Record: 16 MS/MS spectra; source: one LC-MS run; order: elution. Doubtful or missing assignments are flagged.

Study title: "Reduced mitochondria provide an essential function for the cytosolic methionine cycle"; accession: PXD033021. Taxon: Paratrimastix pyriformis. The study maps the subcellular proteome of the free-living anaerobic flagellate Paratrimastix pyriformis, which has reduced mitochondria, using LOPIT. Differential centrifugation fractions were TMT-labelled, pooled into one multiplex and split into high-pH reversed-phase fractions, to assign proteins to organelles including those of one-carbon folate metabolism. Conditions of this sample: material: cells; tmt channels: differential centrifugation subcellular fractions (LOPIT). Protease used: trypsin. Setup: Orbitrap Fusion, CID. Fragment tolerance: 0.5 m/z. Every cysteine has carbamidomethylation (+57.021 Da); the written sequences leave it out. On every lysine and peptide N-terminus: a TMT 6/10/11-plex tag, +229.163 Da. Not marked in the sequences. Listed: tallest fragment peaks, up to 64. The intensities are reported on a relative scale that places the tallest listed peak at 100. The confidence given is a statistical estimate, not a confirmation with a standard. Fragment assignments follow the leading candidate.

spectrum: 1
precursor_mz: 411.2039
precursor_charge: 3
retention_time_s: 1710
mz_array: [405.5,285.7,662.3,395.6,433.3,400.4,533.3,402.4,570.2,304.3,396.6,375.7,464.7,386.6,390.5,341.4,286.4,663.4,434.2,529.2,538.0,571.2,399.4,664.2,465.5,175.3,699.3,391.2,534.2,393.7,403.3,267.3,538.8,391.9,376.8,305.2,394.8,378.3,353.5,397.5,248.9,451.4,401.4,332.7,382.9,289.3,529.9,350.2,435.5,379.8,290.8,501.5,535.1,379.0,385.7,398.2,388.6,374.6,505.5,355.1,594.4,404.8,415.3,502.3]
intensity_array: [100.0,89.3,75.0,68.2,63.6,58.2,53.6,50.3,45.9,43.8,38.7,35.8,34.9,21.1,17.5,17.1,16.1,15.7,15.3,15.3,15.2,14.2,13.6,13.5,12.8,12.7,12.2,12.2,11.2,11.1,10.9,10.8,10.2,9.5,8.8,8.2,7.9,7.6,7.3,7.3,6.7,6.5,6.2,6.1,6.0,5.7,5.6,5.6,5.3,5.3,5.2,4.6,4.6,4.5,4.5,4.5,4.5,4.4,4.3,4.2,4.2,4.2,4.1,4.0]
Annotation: 175.3 y1 | 304.3 y2 | 433.3 y3 | 570.2 y4 | 285.7 y4²⁺ | 699.3 y5 | 350.2 y5²⁺ | 451.4 y7²⁺ | 402.4 b2 | 533.3 b3 | 662.3 b4 | 400.4 b5²⁺ | 464.7 b6²⁺ | 529.2 b7²⁺ | 415.3 y3-H2O | 341.4 y5-H2O²⁺ | 405.5 prec-H2O³⁺ | 403.3 b2 iso1 | 434.2 y3 iso1 | 534.2 b3 iso1 | 571.2 y4 iso1 | 663.4 b4 iso1
Call: TAMEHEER (0.99)

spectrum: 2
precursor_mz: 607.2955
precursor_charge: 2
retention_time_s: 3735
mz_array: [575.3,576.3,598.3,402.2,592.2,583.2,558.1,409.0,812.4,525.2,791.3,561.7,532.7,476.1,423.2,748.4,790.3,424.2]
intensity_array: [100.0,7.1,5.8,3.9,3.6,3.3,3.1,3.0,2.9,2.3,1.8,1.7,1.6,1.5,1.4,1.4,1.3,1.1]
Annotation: 812.4 y7 | 402.2 b2 | 598.3 prec-H2O²⁺
Call: GDFGM[Oxidation]QTGR (0.60)

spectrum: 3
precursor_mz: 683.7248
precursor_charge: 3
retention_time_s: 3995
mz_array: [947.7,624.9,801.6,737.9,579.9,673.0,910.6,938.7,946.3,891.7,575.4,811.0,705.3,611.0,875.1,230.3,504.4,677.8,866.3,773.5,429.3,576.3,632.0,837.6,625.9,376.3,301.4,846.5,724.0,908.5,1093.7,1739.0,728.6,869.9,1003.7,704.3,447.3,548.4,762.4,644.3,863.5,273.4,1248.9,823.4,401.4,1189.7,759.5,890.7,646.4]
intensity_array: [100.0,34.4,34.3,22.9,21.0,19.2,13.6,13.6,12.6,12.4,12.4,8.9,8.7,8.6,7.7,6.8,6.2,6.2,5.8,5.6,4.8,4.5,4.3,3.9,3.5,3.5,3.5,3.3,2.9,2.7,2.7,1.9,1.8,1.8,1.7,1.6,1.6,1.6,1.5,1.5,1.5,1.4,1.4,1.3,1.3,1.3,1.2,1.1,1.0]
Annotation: 376.3 y1 | 447.3 y2 | 504.4 y3 | 575.4 y4 | 801.6 y6 | 579.9 y7²⁺ | 673.0 y9²⁺ | 811.0 y11²⁺ | 875.1 y12²⁺ | 301.4 b1 | 705.3 b4 | 762.4 b5 | 624.9 b7²⁺ | 773.5 b10²⁺ | 837.6 b12²⁺ | 737.9 b9²⁺ or y10²⁺ | 677.8 prec-H2O³⁺
Call: AQFEGEKPEAGAK (0.99)

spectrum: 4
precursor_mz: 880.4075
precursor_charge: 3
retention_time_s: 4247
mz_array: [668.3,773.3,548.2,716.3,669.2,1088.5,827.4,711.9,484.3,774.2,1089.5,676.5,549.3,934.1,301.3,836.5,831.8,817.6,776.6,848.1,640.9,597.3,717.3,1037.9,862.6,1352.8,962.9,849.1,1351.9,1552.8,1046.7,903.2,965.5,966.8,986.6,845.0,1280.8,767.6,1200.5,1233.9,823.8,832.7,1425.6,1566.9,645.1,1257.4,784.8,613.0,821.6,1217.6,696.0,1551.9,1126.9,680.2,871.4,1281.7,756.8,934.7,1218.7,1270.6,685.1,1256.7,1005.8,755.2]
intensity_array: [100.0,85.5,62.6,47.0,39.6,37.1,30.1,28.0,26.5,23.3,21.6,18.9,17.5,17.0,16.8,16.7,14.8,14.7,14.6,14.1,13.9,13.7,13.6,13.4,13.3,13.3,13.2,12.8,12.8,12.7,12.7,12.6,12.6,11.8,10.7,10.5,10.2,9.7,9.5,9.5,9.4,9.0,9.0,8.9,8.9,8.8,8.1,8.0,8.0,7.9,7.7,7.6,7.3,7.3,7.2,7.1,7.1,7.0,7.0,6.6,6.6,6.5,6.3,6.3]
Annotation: 548.2 y4 | 716.3 y6 | 773.3 y7 | 1088.5 y10 | 1217.6 y11 | 645.1 y12²⁺ | 680.2 y13²⁺ | 986.6 y19²⁺ | 301.3 b1 | 597.3 b5 | 668.3 b6 | 836.5 b8 | 965.5 b9 | 1280.8 b12 | 640.9 b12²⁺ | 676.5 b13²⁺ | 711.9 b14²⁺ | 1551.9 b15 | 776.6 b15²⁺ | 934.1 b18²⁺ | 962.9 b19²⁺ | 1046.7 b21²⁺ | 755.2 y7-H2O | 1200.5 y11-NH3 | 1270.6 y12-H2O | 767.6 b15-H2O²⁺ | 549.3 y4 iso1 | 669.2 b6 iso1 | 717.3 y6 iso1 | 774.2 y7 iso1 | 1089.5 y10 iso1 | 1218.7 y11 iso1 | 1281.7 b12 iso1
Call: APAGAAPAEGEEAAEGEEGPAPM[Oxidation]ER (0.99)

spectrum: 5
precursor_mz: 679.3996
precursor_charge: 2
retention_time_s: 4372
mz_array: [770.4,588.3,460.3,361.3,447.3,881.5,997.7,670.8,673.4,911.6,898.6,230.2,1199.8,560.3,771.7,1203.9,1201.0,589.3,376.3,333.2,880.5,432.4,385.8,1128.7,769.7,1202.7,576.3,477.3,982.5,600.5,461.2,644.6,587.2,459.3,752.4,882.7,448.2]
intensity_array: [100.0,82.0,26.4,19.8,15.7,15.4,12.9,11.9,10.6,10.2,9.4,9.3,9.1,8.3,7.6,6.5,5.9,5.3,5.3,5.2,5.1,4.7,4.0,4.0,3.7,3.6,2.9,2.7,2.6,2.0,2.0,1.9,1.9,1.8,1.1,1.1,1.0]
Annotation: 376.3 y1 | 447.3 y2 | 576.3 y3 | 673.4 y4 | 770.4 y5 | 385.8 y5²⁺ | 898.6 y6 | 997.7 y7 | 361.3 b1 | 460.3 b2 | 588.3 b3 | 911.6 b6 | 982.5 b7 | 752.4 y5-H2O | 880.5 y6-H2O | 881.5 y6-NH3 | 333.2 a1 | 432.4 a2 | 560.3 a3 | 448.2 y2 iso1 | 461.2 b2 iso1 | 589.3 b3 iso1
Call: MVQPPEAK (0.99)

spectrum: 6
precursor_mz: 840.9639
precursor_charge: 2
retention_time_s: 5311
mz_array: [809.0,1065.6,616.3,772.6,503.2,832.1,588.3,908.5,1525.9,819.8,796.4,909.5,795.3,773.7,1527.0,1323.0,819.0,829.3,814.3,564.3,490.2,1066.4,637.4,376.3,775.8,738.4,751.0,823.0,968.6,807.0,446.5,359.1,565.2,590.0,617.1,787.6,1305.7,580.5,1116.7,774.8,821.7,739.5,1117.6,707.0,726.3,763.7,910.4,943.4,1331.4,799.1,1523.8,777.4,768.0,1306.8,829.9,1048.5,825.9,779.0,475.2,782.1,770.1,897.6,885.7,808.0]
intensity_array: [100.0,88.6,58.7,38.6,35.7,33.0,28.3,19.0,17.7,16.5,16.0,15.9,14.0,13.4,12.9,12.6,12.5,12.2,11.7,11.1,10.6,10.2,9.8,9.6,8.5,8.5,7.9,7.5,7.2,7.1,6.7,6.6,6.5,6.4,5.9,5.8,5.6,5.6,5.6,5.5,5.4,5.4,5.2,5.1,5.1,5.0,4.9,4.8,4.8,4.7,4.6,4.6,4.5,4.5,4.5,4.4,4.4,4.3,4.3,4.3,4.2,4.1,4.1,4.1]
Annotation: 376.3 y1 | 490.2 y2 | 637.4 y3 | 738.4 y4 | 968.6 y6 | 1065.6 y7 | 590.0 y8²⁺ | 359.1 b1 | 503.2 b3 | 616.3 b4 | 943.4 b7 | 1048.5 y7-NH3 | 475.2 a3 | 588.3 a4 | 814.3 a6 | 832.1 prec-H2O²⁺ | 617.1 b4 iso1
Call: ESGIPETTFNK (0.99)

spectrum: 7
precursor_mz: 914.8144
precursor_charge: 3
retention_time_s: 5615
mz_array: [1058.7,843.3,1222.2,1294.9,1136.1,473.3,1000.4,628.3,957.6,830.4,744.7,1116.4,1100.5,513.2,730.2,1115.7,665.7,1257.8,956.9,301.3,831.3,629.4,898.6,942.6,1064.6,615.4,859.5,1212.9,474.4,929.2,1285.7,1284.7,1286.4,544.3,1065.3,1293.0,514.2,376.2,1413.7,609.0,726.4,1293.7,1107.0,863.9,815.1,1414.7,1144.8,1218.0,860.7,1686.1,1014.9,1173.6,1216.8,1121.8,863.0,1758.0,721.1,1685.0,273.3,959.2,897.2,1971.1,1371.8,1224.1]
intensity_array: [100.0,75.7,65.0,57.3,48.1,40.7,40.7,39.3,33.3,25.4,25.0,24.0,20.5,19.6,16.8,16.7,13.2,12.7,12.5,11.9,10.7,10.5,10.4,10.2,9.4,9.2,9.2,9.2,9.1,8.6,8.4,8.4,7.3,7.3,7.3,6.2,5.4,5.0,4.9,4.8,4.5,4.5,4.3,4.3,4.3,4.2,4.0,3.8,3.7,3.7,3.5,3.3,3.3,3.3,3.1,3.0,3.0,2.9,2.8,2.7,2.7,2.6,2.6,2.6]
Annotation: 376.2 y1 | 473.3 y2 | 544.3 y3 | 615.4 y4 | 859.5 y6 | 1216.8 y7 | 609.0 y7²⁺ | 665.7 y8²⁺ | 730.2 y9²⁺ | 1685.0 y11 | 843.3 y11²⁺ | 956.9 y13²⁺ | 1014.9 y14²⁺ | 1115.7 y16²⁺ | 301.3 b1 | 513.2 b3 | 628.3 b4 | 830.4 b6 | 929.2 b7 | 1284.7 b10 | 1413.7 b11 | 942.6 b13²⁺ | 1000.4 b14²⁺ | 1064.6 b15²⁺ | 1100.5 b16²⁺ | 726.4 y5-H2O | 721.1 y9-H2O²⁺ | 898.6 y12-H2O²⁺ | 1212.9 y18-H2O²⁺ | 273.3 a1 | 474.4 y2 iso1 | 514.2 b3 iso1 | 629.4 b4 iso1 | 831.3 b6 iso1 | 860.7 y6 iso1 | 1285.7 b10 iso1 | 1414.7 b11 iso1 | 1686.1 y11 iso1
Call: APDDSDVEPEELKDEAAPK (0.99)

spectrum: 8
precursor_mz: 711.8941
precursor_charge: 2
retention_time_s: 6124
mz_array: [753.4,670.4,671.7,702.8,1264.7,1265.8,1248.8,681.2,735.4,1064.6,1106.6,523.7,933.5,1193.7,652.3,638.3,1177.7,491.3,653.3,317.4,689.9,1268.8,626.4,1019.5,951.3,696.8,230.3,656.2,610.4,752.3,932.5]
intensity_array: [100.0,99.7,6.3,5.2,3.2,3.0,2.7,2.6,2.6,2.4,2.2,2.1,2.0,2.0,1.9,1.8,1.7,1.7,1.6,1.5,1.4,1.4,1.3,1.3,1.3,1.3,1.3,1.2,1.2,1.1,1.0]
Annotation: 670.4 y6 | 1106.6 y10 | 753.4 b5 | 1064.6 b8 | 1177.7 b9 | 1248.8 b10 | 735.4 b5-H2O | 702.8 prec-H2O²⁺
Call: SSSFDPTLLAR (0.99)

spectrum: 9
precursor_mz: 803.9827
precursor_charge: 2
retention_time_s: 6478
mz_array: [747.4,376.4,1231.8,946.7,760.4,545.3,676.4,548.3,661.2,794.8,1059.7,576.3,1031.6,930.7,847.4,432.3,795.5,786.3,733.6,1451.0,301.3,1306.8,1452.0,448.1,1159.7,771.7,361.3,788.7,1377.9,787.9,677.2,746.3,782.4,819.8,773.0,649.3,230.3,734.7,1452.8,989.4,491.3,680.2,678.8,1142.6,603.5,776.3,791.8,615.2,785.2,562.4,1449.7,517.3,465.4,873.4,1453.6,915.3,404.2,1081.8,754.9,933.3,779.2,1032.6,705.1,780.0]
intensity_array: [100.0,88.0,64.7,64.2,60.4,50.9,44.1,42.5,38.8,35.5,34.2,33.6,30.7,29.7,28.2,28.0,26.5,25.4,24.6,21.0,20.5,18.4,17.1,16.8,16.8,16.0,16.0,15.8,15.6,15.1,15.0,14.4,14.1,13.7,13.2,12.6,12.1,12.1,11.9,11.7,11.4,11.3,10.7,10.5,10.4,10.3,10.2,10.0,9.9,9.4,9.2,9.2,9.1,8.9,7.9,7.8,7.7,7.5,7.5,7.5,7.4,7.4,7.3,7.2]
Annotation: 376.4 y1 | 491.3 y2 | 661.2 y4 | 760.4 y5 | 873.4 y6 | 930.7 y7 | 1031.6 y8 | 1159.7 y9 | 1306.8 y10 | 301.3 b1 | 448.1 b2 | 576.3 b3 | 847.4 b6 | 946.7 b7 | 1059.7 b8 | 1231.8 b10 | 1142.6 y9-NH3 | 649.3 a4 | 548.3 y3 or a3 | 794.8 prec-H2O²⁺ | 1032.6 y8 iso1
Call: AFQTGIVIGDK (0.99)

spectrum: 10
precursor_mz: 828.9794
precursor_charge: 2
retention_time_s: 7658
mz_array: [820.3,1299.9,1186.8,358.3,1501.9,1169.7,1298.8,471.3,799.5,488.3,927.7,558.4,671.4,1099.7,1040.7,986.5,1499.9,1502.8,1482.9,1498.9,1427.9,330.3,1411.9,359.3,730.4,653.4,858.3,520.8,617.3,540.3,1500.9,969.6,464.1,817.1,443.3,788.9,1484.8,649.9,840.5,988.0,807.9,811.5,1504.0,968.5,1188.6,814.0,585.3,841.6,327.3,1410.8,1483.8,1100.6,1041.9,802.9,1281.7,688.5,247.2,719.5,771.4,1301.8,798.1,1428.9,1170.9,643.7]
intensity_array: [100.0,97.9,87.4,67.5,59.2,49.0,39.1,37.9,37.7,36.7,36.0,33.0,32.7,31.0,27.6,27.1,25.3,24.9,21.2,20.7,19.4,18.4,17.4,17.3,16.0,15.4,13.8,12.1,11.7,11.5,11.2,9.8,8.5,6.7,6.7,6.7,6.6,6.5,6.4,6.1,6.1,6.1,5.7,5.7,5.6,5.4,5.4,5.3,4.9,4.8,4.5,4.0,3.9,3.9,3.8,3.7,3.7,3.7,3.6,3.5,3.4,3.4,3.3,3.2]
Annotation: 359.3 y3 | 488.3 y4 | 617.3 y5 | 730.4 y6 | 986.5 y8 | 1099.7 y9 | 1186.8 y10 | 1299.9 y11 | 358.3 b1 | 471.3 b2 | 558.4 b3 | 671.4 b4 | 799.5 b5 | 927.7 b6 | 1040.7 b7 | 1169.7 b8 | 1298.8 b9 | 1411.9 b10 | 1482.9 b11 | 840.5 y7-H2O | 968.5 y8-H2O | 969.6 y8-NH3 | 540.3 b3-H2O | 653.4 b4-H2O | 330.3 a1 | 443.3 a2 | 820.3 prec-H2O²⁺ | 1100.6 y9 iso1 | 1170.9 b8 iso1 | 1483.8 b11 iso1
Call: QLSLQQLEELAR (0.99)

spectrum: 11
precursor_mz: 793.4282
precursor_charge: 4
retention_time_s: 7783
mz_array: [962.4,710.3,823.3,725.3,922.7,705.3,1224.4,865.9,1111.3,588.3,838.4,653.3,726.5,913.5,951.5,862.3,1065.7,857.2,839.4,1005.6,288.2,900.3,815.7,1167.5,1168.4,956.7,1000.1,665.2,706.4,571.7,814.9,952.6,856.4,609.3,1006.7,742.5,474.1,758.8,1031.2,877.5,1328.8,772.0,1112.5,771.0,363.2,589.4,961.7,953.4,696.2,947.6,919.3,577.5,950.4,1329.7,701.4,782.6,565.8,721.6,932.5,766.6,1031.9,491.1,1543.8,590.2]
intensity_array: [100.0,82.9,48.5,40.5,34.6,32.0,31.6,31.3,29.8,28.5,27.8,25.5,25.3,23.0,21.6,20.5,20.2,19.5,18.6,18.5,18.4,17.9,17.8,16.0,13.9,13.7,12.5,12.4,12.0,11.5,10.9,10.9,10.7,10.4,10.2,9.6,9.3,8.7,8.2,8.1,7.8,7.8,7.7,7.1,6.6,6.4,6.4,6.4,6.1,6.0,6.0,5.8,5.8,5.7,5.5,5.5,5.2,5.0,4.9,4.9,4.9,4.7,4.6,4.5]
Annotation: 288.2 y2 | 588.3 y5 | 725.3 y6 | 363.2 y6²⁺ | 838.4 y7 | 951.5 y8 | 665.2 y11²⁺ | 721.6 y12²⁺ | 772.0 y13²⁺ | 1112.5 y17²⁺ | 491.1 b2 | 705.3 b4 | 947.6 b6 | 710.3 b8²⁺ | 814.9 b10²⁺ | 865.9 b11²⁺ | 950.4 b13²⁺ | 1167.5 b16²⁺ | 589.4 y5 iso1 | 706.4 b4 iso1 | 839.4 y7 iso1 | 952.6 y8 iso1
Call: FNVDIEKNPITIGCCIIHNGELR (0.99)

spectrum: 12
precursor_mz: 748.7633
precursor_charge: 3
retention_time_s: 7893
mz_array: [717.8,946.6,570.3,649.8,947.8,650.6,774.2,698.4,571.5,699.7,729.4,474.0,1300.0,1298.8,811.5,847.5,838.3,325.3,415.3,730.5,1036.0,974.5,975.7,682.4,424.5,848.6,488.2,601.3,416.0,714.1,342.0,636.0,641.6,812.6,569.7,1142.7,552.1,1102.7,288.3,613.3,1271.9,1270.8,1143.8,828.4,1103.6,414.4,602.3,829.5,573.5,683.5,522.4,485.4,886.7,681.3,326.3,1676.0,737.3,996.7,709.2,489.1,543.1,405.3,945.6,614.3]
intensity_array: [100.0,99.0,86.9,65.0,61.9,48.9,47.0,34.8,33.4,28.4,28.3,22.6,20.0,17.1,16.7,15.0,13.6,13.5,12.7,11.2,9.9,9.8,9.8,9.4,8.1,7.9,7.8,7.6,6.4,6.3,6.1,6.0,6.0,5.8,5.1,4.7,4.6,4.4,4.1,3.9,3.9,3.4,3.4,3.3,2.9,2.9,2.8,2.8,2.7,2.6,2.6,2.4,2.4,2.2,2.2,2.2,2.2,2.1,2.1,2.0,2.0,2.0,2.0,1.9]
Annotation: 288.3 y2 | 570.3 y5 | 698.4 y6 | 811.5 y7 | 974.5 y8 | 1102.7 y9 | 601.3 y10²⁺ | 1298.8 y11 | 649.8 y11²⁺ | 699.7 y12²⁺ | 414.4 b2 | 485.4 b3 | 613.3 b4 | 847.5 b6 | 424.5 b6²⁺ | 946.6 b7 | 474.0 b7²⁺ | 1142.7 b9 | 1270.8 b10 | 636.0 b10²⁺ | 717.8 b11²⁺ | 774.2 b12²⁺ | 838.3 b13²⁺ | 886.7 b14²⁺ | 1036.0 b17²⁺ | 681.3 y6-NH3 | 682.4 b5-H2O | 571.5 y5 iso1 | 614.3 b4 iso1 | 812.6 y7 iso1 | 848.6 b6 iso1 | 947.8 b7 iso1 | 1103.6 y9 iso1 | 1143.8 b9 iso1
Call: IAAQSFVPVQYIQPGQIR (0.99)

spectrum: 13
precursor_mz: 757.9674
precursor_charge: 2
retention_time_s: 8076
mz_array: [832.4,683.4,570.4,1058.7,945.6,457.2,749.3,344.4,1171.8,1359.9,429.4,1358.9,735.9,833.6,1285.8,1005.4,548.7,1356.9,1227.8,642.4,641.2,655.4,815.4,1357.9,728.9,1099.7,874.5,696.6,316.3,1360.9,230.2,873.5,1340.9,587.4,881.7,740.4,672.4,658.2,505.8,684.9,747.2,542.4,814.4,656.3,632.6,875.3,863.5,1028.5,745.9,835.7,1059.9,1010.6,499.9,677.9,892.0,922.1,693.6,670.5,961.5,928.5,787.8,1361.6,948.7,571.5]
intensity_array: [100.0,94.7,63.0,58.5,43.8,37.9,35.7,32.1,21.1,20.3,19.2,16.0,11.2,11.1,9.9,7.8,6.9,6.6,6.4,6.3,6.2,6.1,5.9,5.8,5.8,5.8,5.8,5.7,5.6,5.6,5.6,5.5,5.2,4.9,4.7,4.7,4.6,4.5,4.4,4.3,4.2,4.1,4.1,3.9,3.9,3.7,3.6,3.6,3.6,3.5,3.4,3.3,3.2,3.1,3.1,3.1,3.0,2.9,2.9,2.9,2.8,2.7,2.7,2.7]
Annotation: 832.4 y7 | 945.6 y8 | 1058.7 y9 | 1171.8 y10 | 344.4 b1 | 457.2 b2 | 570.4 b3 | 683.4 b4 | 881.7 b6 | 1028.5 b7 | 1099.7 b8 | 1227.8 b9 | 1340.9 b10 | 928.5 y8-NH3 | 863.5 b6-H2O | 1010.6 b7-H2O | 316.3 a1 | 429.4 a2 | 542.4 a3 | 655.4 a4 | 749.3 prec-H2O²⁺ | 571.5 b3 iso1 | 833.6 y7 iso1
Call: NILLPTFAQLR (0.99)

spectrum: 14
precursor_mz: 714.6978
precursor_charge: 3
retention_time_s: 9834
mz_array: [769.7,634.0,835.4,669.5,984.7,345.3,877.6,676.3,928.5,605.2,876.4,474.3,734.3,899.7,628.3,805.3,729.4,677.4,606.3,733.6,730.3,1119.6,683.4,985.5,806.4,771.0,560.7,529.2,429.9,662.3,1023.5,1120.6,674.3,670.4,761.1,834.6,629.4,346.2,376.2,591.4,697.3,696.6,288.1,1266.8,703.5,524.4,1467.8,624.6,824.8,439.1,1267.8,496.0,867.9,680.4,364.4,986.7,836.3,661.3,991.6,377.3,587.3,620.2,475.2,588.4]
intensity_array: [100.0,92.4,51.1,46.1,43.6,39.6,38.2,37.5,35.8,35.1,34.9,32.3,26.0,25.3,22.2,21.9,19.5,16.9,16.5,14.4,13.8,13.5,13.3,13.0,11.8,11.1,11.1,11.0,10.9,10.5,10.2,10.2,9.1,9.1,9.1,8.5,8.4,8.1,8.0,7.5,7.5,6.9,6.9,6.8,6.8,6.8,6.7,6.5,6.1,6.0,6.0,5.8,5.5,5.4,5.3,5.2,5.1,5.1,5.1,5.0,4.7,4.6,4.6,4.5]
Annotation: 288.1 y2 | 345.3 y3 | 474.3 y4 | 605.2 y5 | 676.3 y6 | 805.3 y7 | 876.4 y8 | 1023.5 y9 | 529.2 b3 | 628.3 b4 | 729.4 b5 | 991.6 b7 | 1119.6 b8 | 560.7 b8²⁺ | 1266.8 b9 | 669.5 b10²⁺ | 734.3 b11²⁺ | 769.7 b12²⁺ | 835.4 b13²⁺ | 899.7 b14²⁺ | 984.7 b16²⁺ | 587.3 y5-H2O | 429.9 y8-H2O²⁺ or b6-H2O²⁺ | 634.0 b9²⁺ or y11²⁺ | 475.2 y4 iso1 | 606.3 y5 iso1 | 629.4 b4 iso1 | 677.4 y6 iso1 | 806.4 y7 iso1 | 1120.6 b8 iso1 | 1267.8 b9 iso1
Call: LGEVTFDQFAEAMEGLR (0.99)

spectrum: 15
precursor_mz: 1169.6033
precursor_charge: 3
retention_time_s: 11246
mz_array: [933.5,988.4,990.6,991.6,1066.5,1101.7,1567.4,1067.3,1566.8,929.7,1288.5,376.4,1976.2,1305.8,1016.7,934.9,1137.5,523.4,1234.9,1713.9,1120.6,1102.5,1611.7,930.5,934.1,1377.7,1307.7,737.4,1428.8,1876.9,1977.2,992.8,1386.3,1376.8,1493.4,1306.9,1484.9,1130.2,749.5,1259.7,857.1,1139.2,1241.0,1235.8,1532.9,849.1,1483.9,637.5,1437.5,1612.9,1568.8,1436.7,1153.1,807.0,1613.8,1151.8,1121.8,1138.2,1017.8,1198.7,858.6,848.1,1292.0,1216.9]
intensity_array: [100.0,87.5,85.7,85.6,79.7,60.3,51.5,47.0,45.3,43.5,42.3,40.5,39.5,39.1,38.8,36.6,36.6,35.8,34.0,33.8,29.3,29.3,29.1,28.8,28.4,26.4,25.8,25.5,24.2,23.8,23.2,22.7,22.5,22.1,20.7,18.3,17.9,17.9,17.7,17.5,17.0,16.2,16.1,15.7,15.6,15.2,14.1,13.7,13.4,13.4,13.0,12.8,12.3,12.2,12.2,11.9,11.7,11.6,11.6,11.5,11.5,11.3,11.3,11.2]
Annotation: 376.4 y1 | 523.4 y2 | 737.4 y4 | 933.5 y6 | 990.6 y7 | 1234.9 y9 | 1305.8 y10 | 1376.8 y11 | 1532.9 y13 | 749.5 b5 | 1611.7 b13 | 857.1 b14²⁺ | 988.4 b16²⁺ | 1016.7 b17²⁺ | 1066.5 b18²⁺ | 1101.7 b19²⁺ | 1137.5 b20²⁺ | 1436.7 b26²⁺ | 1216.9 y9-H2O | 848.1 b14-H2O²⁺ | 929.7 b15-H2O²⁺ | 1483.9 b27-H2O²⁺ | 1235.8 y9 iso1 | 1306.9 y10 iso1 | 1612.9 b13 iso1
Call: SLGYVTDDMTDALTYVGVAADEGPVTLFK (0.90)

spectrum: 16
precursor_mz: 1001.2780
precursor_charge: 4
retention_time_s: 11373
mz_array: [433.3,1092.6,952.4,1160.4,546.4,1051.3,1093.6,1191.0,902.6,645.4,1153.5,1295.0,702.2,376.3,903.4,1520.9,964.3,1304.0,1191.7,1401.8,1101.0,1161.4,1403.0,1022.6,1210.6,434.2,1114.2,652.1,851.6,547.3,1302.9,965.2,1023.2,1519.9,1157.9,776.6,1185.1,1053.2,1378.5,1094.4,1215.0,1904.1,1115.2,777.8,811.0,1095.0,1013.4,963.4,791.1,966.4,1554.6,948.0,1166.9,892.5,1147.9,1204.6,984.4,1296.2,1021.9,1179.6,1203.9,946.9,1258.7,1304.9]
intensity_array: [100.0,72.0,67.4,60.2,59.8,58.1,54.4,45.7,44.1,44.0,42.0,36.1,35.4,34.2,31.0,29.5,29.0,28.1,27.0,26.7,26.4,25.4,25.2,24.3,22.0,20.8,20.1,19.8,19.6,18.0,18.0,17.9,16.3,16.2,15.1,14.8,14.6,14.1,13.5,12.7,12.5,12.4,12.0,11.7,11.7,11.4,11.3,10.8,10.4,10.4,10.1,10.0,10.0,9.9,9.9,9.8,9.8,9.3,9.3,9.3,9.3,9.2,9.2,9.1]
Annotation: 376.3 y1 | 433.3 y2 | 546.4 y3 | 645.4 y4 | 776.6 y5 | 1021.9 y17²⁺ | 892.5 b6 | 963.4 b7 | 1092.6 b8 | 652.1 b10²⁺ | 1401.8 b11 | 902.6 b15²⁺ | 1160.4 b20²⁺ | 1203.9 b21²⁺ | 1304.0 b23²⁺ | 1519.9 b27²⁺ | 434.2 y2 iso1 | 547.3 y3 iso1 | 1093.6 b8 iso1
Call: GILDYTAEPIVSSDIVGCQASSIFDGLSTMVIGK (0.90)